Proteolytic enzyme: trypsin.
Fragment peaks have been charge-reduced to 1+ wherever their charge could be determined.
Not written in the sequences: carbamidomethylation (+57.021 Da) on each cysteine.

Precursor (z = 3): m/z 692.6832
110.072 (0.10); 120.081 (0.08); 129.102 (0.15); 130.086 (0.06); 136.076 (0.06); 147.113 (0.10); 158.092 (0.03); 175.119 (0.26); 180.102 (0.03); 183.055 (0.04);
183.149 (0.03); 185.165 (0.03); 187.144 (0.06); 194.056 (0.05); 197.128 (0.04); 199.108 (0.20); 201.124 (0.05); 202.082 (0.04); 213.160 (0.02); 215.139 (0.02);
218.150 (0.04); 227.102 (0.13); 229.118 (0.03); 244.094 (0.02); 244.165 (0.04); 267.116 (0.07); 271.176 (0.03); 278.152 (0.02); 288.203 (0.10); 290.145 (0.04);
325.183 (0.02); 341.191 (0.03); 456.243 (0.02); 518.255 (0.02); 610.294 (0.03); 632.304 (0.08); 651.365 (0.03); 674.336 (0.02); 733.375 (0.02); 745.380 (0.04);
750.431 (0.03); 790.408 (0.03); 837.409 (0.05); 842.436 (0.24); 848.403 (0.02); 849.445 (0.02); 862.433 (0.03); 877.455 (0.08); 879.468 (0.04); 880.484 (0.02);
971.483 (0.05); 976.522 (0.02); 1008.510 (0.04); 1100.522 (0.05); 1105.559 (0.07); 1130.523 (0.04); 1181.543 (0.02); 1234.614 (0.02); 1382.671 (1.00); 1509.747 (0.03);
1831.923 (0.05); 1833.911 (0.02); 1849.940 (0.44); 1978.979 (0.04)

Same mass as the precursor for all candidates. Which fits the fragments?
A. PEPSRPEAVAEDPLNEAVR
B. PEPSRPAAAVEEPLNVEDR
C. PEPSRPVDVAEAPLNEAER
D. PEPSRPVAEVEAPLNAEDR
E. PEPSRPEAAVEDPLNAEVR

B, namely PEPSRPAAAVEEPLNVEDR.

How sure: confident, 99%
Peak identities:
mz,ion
175.12,y1
290.15,y2
518.26,y4
632.30,y5
745.38,y6
842.44,y7
971.48,y8
1100.52,y9
1509.75,y14
1849.94,y17
1978.98,y18
227.10,b2
877.46,b9
976.52,b10
1105.56,b11
1234.61,b12
158.09,y1-17
1831.92,y17-18
199.11,a2
201.12,internal-VE-28
229.12,internal-VE
341.19,internal-PSR
456.24,internal-LNVE